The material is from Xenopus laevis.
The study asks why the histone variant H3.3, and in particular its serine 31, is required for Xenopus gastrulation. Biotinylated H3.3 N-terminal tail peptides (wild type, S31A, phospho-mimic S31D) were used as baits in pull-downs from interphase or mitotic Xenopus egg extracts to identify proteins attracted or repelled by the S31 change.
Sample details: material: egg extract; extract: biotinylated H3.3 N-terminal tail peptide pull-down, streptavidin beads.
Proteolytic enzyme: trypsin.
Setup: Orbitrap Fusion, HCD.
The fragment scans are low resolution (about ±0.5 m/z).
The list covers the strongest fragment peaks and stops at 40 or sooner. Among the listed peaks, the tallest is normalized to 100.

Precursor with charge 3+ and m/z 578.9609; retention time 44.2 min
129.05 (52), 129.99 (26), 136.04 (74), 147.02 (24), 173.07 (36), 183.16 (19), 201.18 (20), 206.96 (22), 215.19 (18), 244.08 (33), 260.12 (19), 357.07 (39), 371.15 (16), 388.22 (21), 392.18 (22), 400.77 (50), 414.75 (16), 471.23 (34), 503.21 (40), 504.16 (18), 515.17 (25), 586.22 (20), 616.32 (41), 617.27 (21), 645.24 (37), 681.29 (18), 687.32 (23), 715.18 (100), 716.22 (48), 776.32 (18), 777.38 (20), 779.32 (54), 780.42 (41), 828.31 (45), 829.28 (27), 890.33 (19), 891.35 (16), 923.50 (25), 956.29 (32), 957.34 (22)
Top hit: AENRDELQYLDQIK, firm
PTMs: none
Theoretical neutral mass: 1733.8584 Da
Share of listed intensity explained: 59%
Bonds covered: 10 of 13
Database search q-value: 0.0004
From protein: Thymidylate synthase (tyms.L, A1L2V6)
Protein positions: 21-34
Protein's organism: Xenopus laevis
Order not shown by the fragments: A1-R4
Peak annotations:
715.18 → b6
136.04 → imm Y
779.32 → y6
129.05 → y1-H2O
716.22 → b6 13C
828.31 → b7
616.32 → y5
503.21 → y4
173.07 → a2
471.23 → b4
956.29 → b8
829.28 → b7 13C
147.02 → y1
957.34 → b8 13C
617.27 → y5 13C
388.22 → y3
586.22 → b5
260.12 → y2
371.15 → y3-NH3
414.75 → b7++